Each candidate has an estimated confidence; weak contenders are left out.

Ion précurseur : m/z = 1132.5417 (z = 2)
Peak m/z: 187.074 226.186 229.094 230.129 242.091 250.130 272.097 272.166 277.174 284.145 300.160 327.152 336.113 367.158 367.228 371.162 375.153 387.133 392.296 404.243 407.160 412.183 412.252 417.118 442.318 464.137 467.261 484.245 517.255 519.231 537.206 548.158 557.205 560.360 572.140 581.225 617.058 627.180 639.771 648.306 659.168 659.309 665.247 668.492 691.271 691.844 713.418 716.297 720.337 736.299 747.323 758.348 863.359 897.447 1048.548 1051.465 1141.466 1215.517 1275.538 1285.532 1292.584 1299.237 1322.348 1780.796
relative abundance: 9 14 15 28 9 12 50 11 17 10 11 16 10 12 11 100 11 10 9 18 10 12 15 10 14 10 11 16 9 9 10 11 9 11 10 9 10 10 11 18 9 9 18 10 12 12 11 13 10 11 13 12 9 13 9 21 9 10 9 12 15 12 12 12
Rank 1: (carb)-GGNVLITDTWISMGQEDEKK - 40%; else something else - 60%
Measured neutral mass: 2263.069 Da
Peaks accounted for:
272.097 → b3
371.162 → b4
404.243 → y3
484.245 → b5
648.306 → y5
758.348 → y6-H2O
1051.465 → y9
1780.796 → y15

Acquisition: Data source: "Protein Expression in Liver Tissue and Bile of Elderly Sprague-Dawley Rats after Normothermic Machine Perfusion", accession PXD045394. Origin (species): Rattus norvegicus. Experimental condition: strain: Sprague-Dawley; material: liver tissue. The proteins underwent trypsin digestion. Instrument used: impact II.